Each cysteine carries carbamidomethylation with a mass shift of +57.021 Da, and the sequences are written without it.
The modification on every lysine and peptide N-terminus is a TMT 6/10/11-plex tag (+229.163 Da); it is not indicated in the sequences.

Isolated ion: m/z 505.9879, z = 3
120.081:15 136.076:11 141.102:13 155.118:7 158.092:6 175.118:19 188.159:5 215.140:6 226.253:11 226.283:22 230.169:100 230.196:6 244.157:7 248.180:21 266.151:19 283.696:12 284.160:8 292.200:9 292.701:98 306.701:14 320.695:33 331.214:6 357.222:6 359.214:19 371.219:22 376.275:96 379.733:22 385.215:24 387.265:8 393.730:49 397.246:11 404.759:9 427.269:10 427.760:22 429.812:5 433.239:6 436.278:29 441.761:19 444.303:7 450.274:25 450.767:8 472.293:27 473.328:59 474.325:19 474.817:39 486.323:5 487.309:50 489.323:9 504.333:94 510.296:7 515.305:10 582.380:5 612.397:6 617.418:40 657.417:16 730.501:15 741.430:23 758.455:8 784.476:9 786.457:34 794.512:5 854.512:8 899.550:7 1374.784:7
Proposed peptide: LEVTNILQK
Confidence: very likely
Not ruled out: RDTLALLQK [long shot]
The fragments do not clearly separate these candidates.
PTMs: only the fixed ones; Chemical formula: C63[13C]8H124N14[15N]2O19; Share of listed intensity explained: 36%; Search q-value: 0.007; Observed mass: 1514.942 Da
Ion assignments under the best match: 230.169: intact tag; 376.275: y1; 504.333: y2; 487.309: y2-NH3; 617.418: y3; 786.457: b5; 472.293: b2; 730.501: y4; 758.455: a5; 899.550: b6; 244.157: y2-NH3(2+); 444.303: a2; 486.323: y2-H2O

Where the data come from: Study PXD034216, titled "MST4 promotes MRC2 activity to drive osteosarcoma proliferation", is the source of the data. Source species: Homo sapiens. The sample: strain: SaOS-2; material: osteosarcoma cells; tmt mix: MST4 overexpression and empty vector control, three replicates each. The digesting enzyme was trypsin. Instrument = Orbitrap Fusion; fragmentation = HCD.